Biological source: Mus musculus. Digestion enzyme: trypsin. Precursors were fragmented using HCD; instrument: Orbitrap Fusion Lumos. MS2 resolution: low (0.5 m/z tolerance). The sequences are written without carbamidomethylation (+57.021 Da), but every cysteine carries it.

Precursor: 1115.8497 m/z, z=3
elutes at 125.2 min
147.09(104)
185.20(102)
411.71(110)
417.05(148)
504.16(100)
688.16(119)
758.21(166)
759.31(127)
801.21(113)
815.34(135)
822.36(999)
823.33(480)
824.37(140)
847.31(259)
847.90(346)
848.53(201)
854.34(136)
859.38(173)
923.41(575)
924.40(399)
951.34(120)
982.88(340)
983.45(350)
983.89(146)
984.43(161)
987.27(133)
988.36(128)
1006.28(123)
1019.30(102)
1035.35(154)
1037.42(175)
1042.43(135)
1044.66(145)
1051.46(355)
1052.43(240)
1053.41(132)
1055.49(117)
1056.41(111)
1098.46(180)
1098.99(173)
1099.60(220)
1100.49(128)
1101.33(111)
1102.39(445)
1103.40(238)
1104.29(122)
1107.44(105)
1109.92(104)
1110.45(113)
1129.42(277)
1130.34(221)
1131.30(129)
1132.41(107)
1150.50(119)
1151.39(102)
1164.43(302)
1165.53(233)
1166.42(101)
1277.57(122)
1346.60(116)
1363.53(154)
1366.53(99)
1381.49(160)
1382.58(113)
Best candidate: IASSSSENNFLSGSPSSPM(ox)GDILQTPQFQM(ox)R (prob. 0.90)
Modified residues: oxidation on M19 and oxidation on M30 | Mass error: -0.5 ppm | Share of listed intensity explained: 47% | Bond coverage: 9 of 30 | Protein: Nuclear mitotic apparatus protein 1 (Numa1, E9Q7G0)
Fragment matches:
| m/z | ion |
|---|---|
| 822.36 | y6 |
| 411.71 | y6^2+ |
| 923.41 | y7 +T |
| 1051.46 | y8 +Q |
| 1164.43 | y9 +L |
| 847.90 | y14^2+ |
| 983.45 | y17^2+ +PSS |
| 1098.46 | y20^2+ +SGS |
| 185.20 | b2 +IA |
| 1037.42 | b10 |
| 1150.50 | b11 +L |
| 1381.49 | b14 +SGS |
| 758.21 | b8-H2O |
| 1363.53 | b14-H2O |
| 1277.57 | y10 or b13-NH3 |
| 1109.92 | p-H2O^3+ |
| 823.33 | y6 iso1 |
| 924.40 | y7 iso1 |
| 1052.43 | y8 iso1 |
| 1151.39 | b11 iso1 |
| 1165.53 | y9 iso1 |
| 1382.58 | b14 iso1 |